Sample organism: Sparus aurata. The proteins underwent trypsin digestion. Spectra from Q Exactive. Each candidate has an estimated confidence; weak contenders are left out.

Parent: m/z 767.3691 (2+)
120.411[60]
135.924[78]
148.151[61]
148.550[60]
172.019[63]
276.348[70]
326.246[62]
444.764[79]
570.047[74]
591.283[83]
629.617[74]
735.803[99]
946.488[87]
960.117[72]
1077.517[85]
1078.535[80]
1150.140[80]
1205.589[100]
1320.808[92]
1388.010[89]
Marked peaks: y5 591.283; y8 +ELL 946.488; y9 +M 1077.517; y10 +Q 1205.589
Best hit: AGAEQMELLNTNSR (high)
Mods: none
Formula: C61H104N20O24S
Monoisotopic mass: 1532.7253 Da
Share of listed intensity explained: 23%
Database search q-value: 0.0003
Source protein: Ethanolamine-phosphate phospho-lyase (ETNPPL, A0A671YV77)
Taxon: Sparus aurata
Observed mass: 1532.724 Da
Order not fixed by the main ion series: A1-E4, E7-L9, N10-R14